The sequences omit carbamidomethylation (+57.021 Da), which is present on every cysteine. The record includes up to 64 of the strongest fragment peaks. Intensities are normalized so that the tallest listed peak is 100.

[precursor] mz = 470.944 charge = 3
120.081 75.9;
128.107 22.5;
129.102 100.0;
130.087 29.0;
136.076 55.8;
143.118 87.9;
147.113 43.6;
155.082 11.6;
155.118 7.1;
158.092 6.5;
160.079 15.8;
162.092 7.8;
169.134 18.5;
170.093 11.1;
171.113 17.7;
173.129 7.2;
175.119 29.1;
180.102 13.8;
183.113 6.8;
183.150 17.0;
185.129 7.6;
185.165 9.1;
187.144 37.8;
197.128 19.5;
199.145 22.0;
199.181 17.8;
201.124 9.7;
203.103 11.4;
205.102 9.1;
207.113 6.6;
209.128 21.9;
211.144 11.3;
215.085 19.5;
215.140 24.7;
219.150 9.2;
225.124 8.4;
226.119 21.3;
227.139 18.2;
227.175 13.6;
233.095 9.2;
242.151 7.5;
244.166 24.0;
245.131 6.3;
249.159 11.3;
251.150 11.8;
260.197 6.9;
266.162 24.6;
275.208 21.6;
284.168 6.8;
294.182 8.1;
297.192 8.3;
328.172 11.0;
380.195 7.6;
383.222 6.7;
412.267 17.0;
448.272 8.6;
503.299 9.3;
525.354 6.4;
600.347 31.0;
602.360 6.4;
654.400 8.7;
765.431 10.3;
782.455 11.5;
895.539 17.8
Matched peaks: 147.113 -> y1 +K, 275.208 -> y2 +K, 412.267 -> y3 +H, 525.354 -> y4 +I, 654.400 -> y5 +E, 782.455 -> y6 +Q, 895.539 -> y7 +L, 448.272 -> y7^2, 171.113 -> b2 +GL, 129.102 -> y1-H2O, 130.087 -> y1-NH3, 765.431 -> y6-NH3, 383.222 -> y6-NH3^2, 143.118 -> a2, 380.195 -> internal EIH
Best candidate: GLMTLLQEIHKK (very high)
PTMs: none
Share of listed intensity explained: 33%
Bond coverage: 8 of 11
Organism: Treponema denticola
Measured neutral mass: 1409.810 Da

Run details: The sample material stems from Treponema denticola ATCC 35405. enzyme=trypsin. MS instrument: Q Exactive | fragmentation: HCD.